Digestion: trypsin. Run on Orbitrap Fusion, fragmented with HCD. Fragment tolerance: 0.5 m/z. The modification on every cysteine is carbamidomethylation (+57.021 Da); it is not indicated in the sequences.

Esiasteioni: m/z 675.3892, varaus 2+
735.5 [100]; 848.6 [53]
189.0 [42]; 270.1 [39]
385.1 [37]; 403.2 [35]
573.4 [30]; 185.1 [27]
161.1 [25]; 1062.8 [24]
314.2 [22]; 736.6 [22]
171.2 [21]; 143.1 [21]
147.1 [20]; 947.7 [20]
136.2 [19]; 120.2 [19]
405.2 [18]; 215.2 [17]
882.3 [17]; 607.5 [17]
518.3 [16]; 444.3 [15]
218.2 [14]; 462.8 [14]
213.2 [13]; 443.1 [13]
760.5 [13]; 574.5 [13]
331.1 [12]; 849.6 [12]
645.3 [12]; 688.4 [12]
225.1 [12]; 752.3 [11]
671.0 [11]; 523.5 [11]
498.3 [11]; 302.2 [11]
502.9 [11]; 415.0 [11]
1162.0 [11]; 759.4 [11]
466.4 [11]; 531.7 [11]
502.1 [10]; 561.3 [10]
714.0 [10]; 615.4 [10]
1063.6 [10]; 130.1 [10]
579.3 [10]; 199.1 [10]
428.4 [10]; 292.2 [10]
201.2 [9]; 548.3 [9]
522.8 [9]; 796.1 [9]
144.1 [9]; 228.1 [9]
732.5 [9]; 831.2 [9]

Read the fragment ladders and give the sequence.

The 2+ precursor ion, m/z 675.3892, has neutral mass 1348.764 Da.

y-ion series, C-terminus onward, starting at 19.018 (water plus a proton):
y1 147.1: +128.1 = K/Q
y2 218.2: +71.1 = A
y3 331.1: +112.9 = L/I
y4 444.3: +113.2 = L/I
y5 607.5: +163.2 = Y
y(n) 735.5: +128.0 = a gap that fits K/Q, or A + G (order open)
y(n) 848.6: +113.1 = L/I
y(n) 947.7: +99.1 = V
y(n) 1062.8: +115.1 = D
Remaining mass between the last y ion and MH+: 287.0 = a gap that fits M + R, or T + W (order open)

From a start of one proton (1.007), the b ions read from the N-terminal end:
b2 189.0: +188.0 = a gap that fits G + M, or S + T (order open)
b4 403.2: +214.2 = a gap that fits D + V, or L/I + T (order open)
b6 615.4: +212.2 = a gap that fits D + P, or L/I + V (order open)

From b 189.0, y 1062.8 and the neutral mass: 99.0 = V

Putting the steps together: <gap 188.0>VDVL<gap 128.0>YLLA(K/Q). This is not a full sequence. L = Leu or Ile.

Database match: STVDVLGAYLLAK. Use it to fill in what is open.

Gap 188.0 -> ST (188.080)
Gap 128.0 -> GA (128.059)
Whole peptide: calculated 1348.760 Da, measured 1348.764.

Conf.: firm, 99%
Identified fragments:
  147.1 y1
  218.2 y2
  331.1 y3
  444.3 y4
  607.5 y5
  735.5 y7
  848.6 y8
  947.7 y9
  1062.8 y10
  189.0 b2
  403.2 b4
  615.4 b6
  130.1 y1-NH3
  201.2 y2-NH3
  314.2 y3-NH3
  171.2 b2-H2O
  270.1 b3-H2O
  385.1 b4-H2O
  161.1 a2
  136.2 immonium Y
  736.6 y7 13C
  849.6 y8 13C
  1063.6 y10 13C